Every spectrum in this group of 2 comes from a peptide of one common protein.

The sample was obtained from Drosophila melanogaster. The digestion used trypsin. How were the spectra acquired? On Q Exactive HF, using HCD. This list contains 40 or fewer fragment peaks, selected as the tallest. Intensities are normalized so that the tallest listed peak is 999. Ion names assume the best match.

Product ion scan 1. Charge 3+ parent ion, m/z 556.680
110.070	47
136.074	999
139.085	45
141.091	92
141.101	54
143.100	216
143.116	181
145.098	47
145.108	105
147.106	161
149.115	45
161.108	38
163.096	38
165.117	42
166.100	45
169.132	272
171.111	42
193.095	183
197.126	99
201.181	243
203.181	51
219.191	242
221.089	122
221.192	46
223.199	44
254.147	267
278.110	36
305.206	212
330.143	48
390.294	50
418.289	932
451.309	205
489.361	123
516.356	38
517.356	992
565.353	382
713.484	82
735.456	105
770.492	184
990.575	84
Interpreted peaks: y1 +K[iTRAQ8plex] = 451.309, y2 +N = 565.353, y4 +GI = 735.456, b1 +[iTRAQ8plex]-L = 418.289, b2 +V = 517.356, b5 +PVG = 770.492, b7 +YG = 990.575, a1 = 390.294, a2 = 489.361, internal GI-CO = 143.116, internal VP-CO = 169.132, internal GI = 171.111, internal GY-CO = 193.095, internal VP = 197.126, internal GY = 221.089, internal PVG = 254.147, internal GYG = 278.110, immonium Y = 136.074, intact tag = 305.206
Best hit: [iTRAQ8plex]-LVPVGYGINK[iTRAQ8plex] (confidence 99%)

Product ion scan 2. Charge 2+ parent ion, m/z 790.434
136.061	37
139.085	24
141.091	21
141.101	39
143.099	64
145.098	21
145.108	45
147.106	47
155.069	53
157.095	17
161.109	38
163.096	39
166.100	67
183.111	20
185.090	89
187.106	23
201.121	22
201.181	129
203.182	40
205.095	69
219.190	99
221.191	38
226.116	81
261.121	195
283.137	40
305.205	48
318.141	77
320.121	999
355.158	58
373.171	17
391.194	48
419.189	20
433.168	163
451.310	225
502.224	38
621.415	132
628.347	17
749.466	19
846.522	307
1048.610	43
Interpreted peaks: y1 +K[iTRAQ8plex] = 451.310, y3 +GL = 621.415, y4 +Q = 749.466, y5 +P = 846.522, y7 +TT = 1048.610, b2 +[Acetyl]-AF = 261.121, b3 +G = 318.141, b4 +D = 433.168, internal PQG = 283.137, internal FGD = 320.121, internal FGDV = 419.189
Best hit: [Acetyl]-AFGDVTTPQGLK[iTRAQ8plex] (confidence 99%)

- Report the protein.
  Probable elongation factor 1-beta (eEF1beta, O96827).

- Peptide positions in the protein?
  AFGDVTTPQGLK (2-13), LVPVGYGINK (174-183).

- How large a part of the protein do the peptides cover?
  22 of 222 amino acid residues (10%).